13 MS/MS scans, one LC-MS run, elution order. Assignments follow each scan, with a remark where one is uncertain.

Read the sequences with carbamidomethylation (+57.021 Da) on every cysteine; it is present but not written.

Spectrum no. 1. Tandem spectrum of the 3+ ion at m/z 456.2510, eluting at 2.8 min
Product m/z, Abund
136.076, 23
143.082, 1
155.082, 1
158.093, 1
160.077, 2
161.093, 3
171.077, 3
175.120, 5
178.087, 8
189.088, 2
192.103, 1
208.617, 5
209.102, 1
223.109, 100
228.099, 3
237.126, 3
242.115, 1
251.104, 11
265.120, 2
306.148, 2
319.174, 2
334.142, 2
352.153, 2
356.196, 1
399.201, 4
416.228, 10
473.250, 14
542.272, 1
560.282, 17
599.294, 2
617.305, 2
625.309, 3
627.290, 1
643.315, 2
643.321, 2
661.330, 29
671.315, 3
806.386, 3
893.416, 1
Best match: unknown

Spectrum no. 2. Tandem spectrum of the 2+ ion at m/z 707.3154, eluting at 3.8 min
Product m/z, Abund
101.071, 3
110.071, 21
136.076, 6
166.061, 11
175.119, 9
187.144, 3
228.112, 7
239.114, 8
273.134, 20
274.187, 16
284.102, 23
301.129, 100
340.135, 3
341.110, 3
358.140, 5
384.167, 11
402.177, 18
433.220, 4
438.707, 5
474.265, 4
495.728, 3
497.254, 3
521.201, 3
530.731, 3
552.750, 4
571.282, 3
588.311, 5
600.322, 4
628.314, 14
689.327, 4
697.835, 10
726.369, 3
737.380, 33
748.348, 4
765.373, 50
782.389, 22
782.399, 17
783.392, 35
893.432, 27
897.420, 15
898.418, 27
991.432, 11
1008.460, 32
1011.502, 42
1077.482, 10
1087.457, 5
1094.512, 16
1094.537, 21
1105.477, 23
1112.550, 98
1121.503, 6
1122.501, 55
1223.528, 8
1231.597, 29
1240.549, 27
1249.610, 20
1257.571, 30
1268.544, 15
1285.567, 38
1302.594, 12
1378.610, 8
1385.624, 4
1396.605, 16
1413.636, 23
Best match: no confident match

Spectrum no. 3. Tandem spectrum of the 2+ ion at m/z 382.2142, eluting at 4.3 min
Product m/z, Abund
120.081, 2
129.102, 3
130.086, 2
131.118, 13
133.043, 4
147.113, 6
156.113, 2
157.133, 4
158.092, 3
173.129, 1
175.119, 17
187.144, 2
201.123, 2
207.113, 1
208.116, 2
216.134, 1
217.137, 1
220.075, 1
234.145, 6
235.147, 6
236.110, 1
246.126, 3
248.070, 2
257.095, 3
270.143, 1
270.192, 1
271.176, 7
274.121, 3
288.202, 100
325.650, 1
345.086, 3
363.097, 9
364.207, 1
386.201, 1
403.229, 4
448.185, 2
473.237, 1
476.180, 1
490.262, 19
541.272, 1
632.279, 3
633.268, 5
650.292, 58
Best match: VTLDTSK
Estimated confidence: 40%
Fragment assignments:
- 147.113: y1
- 234.145: y2
- 201.123: b2
- 129.102: y1-H2O
- 130.086: y1-NH3
- 216.134: y2-H2O
- 173.129: a2

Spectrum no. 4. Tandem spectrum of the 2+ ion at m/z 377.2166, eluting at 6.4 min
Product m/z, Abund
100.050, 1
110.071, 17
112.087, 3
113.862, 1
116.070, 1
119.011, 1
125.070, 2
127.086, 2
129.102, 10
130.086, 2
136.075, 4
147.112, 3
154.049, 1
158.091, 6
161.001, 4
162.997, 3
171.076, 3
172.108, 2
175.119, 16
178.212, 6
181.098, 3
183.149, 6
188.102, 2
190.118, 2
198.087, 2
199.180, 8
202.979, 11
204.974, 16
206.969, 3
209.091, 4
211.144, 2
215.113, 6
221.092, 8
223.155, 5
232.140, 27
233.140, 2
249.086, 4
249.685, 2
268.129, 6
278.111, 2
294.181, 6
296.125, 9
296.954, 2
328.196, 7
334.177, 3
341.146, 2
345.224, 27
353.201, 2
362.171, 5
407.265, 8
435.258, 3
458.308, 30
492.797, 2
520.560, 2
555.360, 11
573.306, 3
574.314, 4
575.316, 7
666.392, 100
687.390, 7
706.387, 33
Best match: (pyro)-QPSIAVR
Estimated confidence: 35%
Fragment assignments:
- 175.119: y1
- 345.224: y3
- 458.308: y4
- 209.091: b2
- 296.125: b3
- 158.091: y1-NH3
- 328.196: y3-NH3
- 278.111: b3-H2O
- 181.098: a2
- 268.129: a3
- 112.087: imm R-NH3

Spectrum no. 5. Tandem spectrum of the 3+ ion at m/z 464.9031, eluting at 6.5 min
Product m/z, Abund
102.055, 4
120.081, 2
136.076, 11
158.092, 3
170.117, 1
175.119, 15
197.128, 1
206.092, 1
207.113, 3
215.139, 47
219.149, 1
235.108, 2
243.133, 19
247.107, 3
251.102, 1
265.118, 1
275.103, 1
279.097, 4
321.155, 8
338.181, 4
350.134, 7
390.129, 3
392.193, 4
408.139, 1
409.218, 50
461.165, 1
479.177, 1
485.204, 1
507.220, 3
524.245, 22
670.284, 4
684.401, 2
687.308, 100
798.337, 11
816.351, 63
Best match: not identified

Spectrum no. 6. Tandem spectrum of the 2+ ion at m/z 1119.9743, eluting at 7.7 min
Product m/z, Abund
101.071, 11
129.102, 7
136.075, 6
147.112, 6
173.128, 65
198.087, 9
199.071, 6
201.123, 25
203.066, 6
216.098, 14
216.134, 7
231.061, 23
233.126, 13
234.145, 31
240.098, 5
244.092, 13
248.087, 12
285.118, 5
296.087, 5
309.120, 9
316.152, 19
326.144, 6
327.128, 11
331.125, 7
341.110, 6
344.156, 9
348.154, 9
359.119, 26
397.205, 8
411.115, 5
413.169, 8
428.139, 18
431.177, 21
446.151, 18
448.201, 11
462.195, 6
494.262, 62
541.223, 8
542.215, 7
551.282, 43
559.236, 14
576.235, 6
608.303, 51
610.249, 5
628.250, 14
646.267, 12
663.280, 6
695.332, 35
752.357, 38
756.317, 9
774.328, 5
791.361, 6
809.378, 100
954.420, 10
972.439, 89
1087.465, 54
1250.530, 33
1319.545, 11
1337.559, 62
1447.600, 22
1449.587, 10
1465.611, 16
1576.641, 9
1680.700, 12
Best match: unknown

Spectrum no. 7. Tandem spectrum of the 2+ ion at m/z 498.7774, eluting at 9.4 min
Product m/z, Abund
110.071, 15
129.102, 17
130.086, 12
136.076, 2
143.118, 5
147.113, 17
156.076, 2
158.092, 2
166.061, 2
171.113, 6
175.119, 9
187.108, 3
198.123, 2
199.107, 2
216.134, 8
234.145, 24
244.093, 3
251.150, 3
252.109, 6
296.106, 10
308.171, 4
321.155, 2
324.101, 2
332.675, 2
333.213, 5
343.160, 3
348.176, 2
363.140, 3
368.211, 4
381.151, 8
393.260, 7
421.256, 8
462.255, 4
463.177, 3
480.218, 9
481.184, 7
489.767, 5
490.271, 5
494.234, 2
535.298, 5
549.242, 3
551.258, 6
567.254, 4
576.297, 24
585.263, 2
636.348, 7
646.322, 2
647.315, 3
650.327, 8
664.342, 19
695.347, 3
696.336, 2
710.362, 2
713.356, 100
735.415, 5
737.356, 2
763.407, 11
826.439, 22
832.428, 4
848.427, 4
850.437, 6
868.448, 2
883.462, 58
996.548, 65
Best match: LHGLNRMR
Estimated confidence: 50%
Fragment assignments:
- 175.119: y1
- 462.255: y3
- 576.297: y4
- 883.462: y7
- 251.150: b2
- 308.171: b3
- 421.256: b4
- 535.298: b5
- 158.092: y1-NH3
- 393.260: a4
- 489.767: p-H2O^2
- 490.271: p-NH3^2
- 996.548: p
- 110.071: imm H

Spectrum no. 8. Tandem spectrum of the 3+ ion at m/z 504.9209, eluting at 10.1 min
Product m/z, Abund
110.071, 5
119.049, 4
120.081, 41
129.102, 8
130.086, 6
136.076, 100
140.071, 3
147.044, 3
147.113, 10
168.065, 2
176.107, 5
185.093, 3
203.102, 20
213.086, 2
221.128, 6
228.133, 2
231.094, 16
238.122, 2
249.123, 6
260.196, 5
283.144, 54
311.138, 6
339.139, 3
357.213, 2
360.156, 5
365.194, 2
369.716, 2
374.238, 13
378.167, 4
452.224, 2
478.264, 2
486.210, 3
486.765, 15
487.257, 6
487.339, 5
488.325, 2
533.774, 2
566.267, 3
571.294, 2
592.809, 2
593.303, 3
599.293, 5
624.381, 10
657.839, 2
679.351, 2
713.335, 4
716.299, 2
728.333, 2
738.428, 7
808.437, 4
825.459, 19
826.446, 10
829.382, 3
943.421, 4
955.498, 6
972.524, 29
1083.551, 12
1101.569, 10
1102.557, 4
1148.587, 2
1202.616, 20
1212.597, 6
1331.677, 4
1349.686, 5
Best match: YFTEFSNHINLK
Estimated confidence: 99%
Modified residues: none
Elemental formula: C71H101N17O20
Share of listed intensity explained: 77%
Order taken from the database: H8-I9
Fragment assignments:
- 147.113: y1
- 260.196: y2
- 374.238: y3
- 624.381: y5
- 738.428: y6
- 369.716: y6^2
- 825.459: y7
- 972.524: y8
- 486.765: y8^2
- 1101.569: y9
- 1202.616: y10
- 1349.686: y11
- 311.138: b2
- 129.102: y1-H2O
- 130.086: y1-NH3
- 357.213: y3-NH3
- 808.437: y7-NH3
- 955.498: y8-NH3
- 1083.551: y9-H2O
- 592.809: y10-H2O^2
- 593.303: y10-NH3^2
- 1331.677: y11-H2O
- 283.144: a2
- 221.128: internal-FT-CO
- 228.133: internal-IN
- 249.123: internal-FT
- 339.139: internal-SNH
- 360.156: internal-FTE-H2O
- 365.194: internal-NHI
- 378.167: internal-FTE
- 452.224: internal-SNHI
- 486.210: internal-FSNH
- 110.071: imm H
- 120.081: imm F
- 136.076: imm Y

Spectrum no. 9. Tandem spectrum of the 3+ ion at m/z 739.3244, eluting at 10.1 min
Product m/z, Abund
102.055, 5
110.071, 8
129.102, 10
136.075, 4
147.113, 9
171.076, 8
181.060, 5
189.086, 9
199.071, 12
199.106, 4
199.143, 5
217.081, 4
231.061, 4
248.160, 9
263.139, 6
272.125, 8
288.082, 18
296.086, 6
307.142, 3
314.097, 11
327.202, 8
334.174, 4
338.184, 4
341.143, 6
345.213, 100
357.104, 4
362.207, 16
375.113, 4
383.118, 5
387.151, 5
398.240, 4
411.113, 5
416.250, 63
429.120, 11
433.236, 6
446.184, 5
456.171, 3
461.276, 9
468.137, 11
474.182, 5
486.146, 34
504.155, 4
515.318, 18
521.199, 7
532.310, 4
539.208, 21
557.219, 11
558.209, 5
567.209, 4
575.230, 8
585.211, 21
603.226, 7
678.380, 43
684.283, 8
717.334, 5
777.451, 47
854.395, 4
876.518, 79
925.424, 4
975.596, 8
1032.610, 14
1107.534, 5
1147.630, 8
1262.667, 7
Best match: unassigned

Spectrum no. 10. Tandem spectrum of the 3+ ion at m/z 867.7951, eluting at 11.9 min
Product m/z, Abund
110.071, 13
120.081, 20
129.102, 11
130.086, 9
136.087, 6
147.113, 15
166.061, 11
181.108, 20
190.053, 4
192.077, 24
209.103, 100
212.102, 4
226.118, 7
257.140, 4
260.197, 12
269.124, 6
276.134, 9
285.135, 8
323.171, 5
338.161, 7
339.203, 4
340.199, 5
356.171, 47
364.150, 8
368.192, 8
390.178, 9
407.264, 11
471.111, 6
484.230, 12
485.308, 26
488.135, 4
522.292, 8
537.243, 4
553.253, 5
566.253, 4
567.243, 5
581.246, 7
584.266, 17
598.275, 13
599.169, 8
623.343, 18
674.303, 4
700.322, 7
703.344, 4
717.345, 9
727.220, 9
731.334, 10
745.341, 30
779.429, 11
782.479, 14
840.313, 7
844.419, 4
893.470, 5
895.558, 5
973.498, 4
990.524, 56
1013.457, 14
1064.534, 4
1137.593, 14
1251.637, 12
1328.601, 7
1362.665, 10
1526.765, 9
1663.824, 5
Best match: unknown

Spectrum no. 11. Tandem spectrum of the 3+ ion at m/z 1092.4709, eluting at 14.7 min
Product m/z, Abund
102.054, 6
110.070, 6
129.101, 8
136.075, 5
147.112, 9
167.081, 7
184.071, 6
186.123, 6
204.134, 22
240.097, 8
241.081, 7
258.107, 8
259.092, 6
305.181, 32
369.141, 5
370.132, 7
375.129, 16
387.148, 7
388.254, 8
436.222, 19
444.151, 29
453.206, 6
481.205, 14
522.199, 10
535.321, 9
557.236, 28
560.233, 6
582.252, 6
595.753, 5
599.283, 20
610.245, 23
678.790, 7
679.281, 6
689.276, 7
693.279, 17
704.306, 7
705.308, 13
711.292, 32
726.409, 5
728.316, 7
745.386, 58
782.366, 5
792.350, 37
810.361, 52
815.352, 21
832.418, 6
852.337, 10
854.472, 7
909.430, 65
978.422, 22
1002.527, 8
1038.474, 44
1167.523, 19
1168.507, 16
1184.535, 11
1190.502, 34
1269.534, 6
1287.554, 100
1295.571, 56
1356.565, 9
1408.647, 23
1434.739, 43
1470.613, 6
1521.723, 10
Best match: unidentified

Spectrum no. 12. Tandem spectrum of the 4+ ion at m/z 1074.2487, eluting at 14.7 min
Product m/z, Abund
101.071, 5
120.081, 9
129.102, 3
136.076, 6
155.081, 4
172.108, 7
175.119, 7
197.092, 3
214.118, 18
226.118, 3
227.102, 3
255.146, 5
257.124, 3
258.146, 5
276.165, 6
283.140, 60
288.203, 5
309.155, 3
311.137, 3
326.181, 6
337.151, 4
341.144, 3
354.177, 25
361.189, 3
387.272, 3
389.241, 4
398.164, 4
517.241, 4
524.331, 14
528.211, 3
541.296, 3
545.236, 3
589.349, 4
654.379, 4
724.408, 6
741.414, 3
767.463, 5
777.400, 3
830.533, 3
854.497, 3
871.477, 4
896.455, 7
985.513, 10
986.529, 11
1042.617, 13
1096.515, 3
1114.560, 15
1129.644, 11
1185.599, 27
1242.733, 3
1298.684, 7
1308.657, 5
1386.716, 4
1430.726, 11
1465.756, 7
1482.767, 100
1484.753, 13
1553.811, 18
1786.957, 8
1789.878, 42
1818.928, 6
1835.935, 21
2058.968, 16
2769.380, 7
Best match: no confident match
Part of the spectrum fits: VNFPENGFLSPDKLSLLEK, charge 2, m/z 1074.07; its peaks: b2 214.118, b3 361.189, y3 389.241, y7 830.533, y9 1042.617, y10 1129.644, y11 1242.733, y16 1786.957

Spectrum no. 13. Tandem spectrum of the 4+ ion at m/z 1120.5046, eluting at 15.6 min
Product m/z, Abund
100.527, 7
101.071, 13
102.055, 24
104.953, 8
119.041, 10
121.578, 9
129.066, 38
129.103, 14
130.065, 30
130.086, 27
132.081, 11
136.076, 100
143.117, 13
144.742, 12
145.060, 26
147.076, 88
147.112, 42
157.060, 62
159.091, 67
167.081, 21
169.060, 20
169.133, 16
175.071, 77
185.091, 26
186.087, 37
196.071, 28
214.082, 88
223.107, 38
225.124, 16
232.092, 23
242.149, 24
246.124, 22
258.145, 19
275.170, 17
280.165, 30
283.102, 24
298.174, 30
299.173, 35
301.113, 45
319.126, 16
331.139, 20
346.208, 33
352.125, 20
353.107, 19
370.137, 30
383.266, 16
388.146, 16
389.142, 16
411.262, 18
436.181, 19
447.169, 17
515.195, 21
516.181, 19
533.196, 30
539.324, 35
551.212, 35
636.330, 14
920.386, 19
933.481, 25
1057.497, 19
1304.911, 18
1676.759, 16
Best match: no reliable match

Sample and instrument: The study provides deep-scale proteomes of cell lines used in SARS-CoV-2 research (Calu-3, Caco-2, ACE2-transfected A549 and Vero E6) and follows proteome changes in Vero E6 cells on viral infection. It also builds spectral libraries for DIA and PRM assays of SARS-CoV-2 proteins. Cell line proteomes, deep-scale with peptide fractionation; LC-MS/MS on an Orbitrap Fusion Lumos; reanalysed with MaxQuant. The protease here was trypsin. For these measurements the instrument was Orbitrap Fusion Lumos.